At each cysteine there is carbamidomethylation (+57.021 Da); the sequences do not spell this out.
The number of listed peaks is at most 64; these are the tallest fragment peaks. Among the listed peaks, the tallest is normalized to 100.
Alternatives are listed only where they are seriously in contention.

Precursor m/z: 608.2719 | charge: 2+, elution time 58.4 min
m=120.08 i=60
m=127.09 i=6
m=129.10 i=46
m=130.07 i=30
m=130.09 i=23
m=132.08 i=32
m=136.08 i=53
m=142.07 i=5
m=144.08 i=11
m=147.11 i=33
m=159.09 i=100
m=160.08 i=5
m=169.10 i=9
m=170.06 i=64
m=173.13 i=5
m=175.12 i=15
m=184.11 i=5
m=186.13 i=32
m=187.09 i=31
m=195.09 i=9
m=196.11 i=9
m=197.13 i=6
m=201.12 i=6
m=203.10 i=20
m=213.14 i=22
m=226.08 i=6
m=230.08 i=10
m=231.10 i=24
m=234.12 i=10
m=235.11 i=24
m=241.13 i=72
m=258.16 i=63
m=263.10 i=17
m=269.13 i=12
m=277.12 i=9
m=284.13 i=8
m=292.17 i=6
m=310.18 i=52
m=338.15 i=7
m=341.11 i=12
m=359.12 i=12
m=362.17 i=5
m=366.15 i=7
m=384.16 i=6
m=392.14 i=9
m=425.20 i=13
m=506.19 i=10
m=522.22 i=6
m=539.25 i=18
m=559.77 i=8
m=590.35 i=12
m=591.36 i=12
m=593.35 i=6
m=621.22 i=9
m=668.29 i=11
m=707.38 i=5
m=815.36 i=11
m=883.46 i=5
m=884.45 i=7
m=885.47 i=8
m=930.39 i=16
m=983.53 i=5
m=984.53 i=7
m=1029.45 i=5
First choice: WVDFENDYK, 0.99
PTMs: none
Calculated monoisotopic mass: 1214.5244 Da
Error: +4.0 ppm
Bond coverage: 8 of 8
Source protein: Isoleucine--tRNA ligase (ileS, Q73JB2)
Position in protein: 141-149
Organism: Treponema denticola
Order not fixed by the main ion series: none
Marked peaks: imm F (120.08); y1-H2O (129.10); y1-NH3 (130.09); imm Y (136.08); y1 (147.11); imm W (159.09); a2 (258.16); y2-H2O (292.17); y2 (310.18); internal-END-H2O (341.11); internal-END (359.12); internal-VDF (362.17); y3 (425.20); internal-DFEN (506.19); y4-NH3 (522.22); y4 (539.25); y5 (668.29); y6 (815.36); y7 (930.39); y8 (1029.45)

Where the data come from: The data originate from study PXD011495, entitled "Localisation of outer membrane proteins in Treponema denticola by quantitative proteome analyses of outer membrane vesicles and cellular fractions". Source organism: Treponema denticola ATCC 35405. Experimental condition: strain: ATCC 35405. Digested with trypsin. Instrument = Q Exactive; fragmentation = HCD.